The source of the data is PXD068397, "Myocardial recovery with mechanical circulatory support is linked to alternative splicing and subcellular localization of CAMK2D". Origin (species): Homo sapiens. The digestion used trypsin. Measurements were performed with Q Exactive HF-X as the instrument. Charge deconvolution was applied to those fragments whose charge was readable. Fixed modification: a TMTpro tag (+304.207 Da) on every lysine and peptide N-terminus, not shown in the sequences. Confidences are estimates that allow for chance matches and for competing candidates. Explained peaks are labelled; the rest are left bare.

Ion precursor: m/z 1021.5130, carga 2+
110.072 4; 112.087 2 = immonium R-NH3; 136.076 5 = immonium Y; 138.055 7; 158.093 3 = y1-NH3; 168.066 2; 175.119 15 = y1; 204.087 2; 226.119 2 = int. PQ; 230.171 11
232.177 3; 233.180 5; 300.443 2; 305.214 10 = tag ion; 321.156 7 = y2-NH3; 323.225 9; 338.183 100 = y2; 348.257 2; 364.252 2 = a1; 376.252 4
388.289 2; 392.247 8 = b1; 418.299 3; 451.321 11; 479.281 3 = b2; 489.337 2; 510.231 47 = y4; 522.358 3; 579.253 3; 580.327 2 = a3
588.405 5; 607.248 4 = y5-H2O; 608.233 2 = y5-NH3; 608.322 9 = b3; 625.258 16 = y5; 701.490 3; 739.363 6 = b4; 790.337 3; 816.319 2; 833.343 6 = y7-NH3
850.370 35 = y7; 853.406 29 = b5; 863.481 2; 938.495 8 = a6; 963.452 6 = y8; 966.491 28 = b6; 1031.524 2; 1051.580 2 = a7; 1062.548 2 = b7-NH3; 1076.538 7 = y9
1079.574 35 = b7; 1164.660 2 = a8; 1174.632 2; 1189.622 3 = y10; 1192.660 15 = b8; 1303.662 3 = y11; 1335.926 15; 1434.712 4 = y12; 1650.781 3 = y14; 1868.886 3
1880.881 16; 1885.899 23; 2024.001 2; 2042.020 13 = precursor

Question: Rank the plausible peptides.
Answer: SSEMNILIPQDGDYR (near certain)

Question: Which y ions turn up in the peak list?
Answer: y1, y2, y4, y5, y7, y8, y9, y10, y11, y12 and y14.

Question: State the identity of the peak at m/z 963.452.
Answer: Ion: y8. m/z: 963.452. Corresponds to the last 8 residues (IPQDGDYR), charge 1+.

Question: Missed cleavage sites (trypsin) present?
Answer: No missed cleavages.

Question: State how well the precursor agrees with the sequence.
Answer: The deviation from the calculated m/z of 1021.5128 is +0.2 ppm.